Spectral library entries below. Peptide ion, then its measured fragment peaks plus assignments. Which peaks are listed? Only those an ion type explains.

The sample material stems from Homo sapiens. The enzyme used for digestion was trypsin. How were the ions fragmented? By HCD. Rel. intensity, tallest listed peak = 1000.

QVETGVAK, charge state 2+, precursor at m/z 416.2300
101.0709   130 "a1"
102.0548   211 "imm(E)"
129.1022   699 "y1-H2O"
130.0862   343 "y1-NH3"
147.1125   529 "y1"
200.1391   277 "a2"
201.1232   70 "y2-NH3"
210.1221   63 "b2-H2O"
211.1064   188 "b2-NH3"
218.1500   528 "y2"
228.1336   70 "b2"
240.1337   39 "internal TGV-H2O"
258.1447   43 "internal TGV"
339.1686   42 "b3-H2O"
374.2386   202 "y4"
407.2263   1000 "precursor-H2O²⁺"
475.2851   276 "y5"
497.2355   67 "b5-H2O"
586.3163   173 "y6-H2O"
596.3029   174 "b6-H2O"
667.3403   52 "b7-H2O"
Chance of being right: 99%

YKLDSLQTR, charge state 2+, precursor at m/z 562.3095
136.0757   142 "imm(Y)"
158.0921   19 "y1-NH3"
173.1285   35 "internal SL-CO"
175.1192   102 "y1"
201.1238   19 "internal SL"
259.1391   13 "y2-NH3"
275.1389   93 "b2-NH3"
276.1667   31 "y2"
292.1652   208 "b2"
357.2151   11 "internal KLD"
387.1960   14 "y3-NH3"
387.2391   39 "b3-H2O"
404.2250   47 "y3"
405.2507   112 "b3"
429.2318   10 "internal LDSL"
472.2641   30 "y8-NH3²⁺"
480.7763   173 "y8²⁺"
517.3102   48 "y4"
520.2763   15 "b4"
586.3294   12 "y5-H2O"
604.3411   596 "y5"
702.3455   19 "y6-NH3"
719.3685   541 "y6"
814.4395   34 "y7-H2O"
815.4280   29 "y7-NH3"
832.4520   1000 "y7"
Chance of being right: 99%

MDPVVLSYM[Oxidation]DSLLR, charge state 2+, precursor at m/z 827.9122
136.0756   33 "imm(Y)"
169.1334   561 "internal PV-CO"
173.1281   24 "internal LS-CO"
175.1191   116 "y1"
185.1640   46 "internal VL-CO"
197.1285   739 "internal PV"
201.1231   12 "internal LS"
213.0873   32 "internal DP"
213.1598   52 "internal VL"
219.0793   58 "a2"
247.0748   154 "b2"
288.2031   56 "y2"
296.1965   617 "internal PVV"
312.1556   213 "internal DPV"
326.1170   13 "b3-H2O"
344.1268   259 "b3"
401.2863   31 "y3"
409.2803   150 "internal PVVL"
411.2239   158 "internal DPVV"
415.2010   241 "a4"
443.1956   328 "b4"
488.3182   170 "y4"
496.3129   50 "internal PVVLS"
514.2714   60 "a5"
542.2640   444 "b5"
597.8106   23 "y10-H2O²⁺"
603.3458   87 "y5"
606.8132   17 "y10²⁺"
655.3509   167 "b6"
672.8817   83 "y12-CH4SO²⁺"
686.3853   79 "y6-CH4SO"
695.8772   25 "y12-H2O²⁺"
704.8785   298 "y12²⁺"
742.3834   28 "b7"
750.3844   140 "y6"
913.4449   305 "y7"
936.4788   440 "y8-CH4SO"
982.4715   22 "y8-H2O"
1000.4761   938 "y8"
1049.5613   490 "y9-CH4SO"
1095.5413   21 "y9-H2O"
1113.5614   1000 "y9"
1148.6302   274 "y10-CH4SO"
1212.6277   562 "y10"
1247.7026   30 "y11-CH4SO"
1311.7020   75 "y11"
1344.7502   24 "y12-CH4SO"
1345.7528   28 "y12-CH4SO iso1"
1408.7507   55 "y12"
Chance of being right: 99%